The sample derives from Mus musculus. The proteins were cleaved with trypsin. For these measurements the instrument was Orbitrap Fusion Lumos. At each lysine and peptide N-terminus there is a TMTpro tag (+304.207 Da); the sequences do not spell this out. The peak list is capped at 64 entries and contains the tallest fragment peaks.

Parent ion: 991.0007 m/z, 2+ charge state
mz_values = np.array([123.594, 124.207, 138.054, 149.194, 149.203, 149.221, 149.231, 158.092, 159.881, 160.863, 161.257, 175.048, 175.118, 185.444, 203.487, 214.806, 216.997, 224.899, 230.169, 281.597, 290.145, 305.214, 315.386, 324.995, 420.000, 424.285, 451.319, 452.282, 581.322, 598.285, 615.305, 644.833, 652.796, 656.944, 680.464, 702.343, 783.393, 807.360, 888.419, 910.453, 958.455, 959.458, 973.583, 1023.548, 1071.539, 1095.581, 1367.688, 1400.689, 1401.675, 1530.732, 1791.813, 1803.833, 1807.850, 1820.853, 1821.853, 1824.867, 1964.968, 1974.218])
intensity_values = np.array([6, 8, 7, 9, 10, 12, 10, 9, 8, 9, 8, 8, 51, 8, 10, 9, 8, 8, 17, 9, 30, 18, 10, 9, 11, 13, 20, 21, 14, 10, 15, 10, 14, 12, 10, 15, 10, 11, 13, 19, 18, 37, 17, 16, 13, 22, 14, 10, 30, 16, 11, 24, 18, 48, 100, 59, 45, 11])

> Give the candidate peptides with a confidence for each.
{"FESNQLAANSPVEDR": "99%"}

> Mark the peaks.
{"158.092": "y1-NH3", "175.118": "y1", "290.145": "y2", "305.214": "whole tag", "424.285": "a1", "452.282": "b1", "581.322": "b2", "598.285": "y5-NH3", "615.305": "y5", "702.343": "y6", "910.453": "b5", "958.455": "y9", "1023.548": "b6", "1071.539": "y10", "1400.689": "y13"}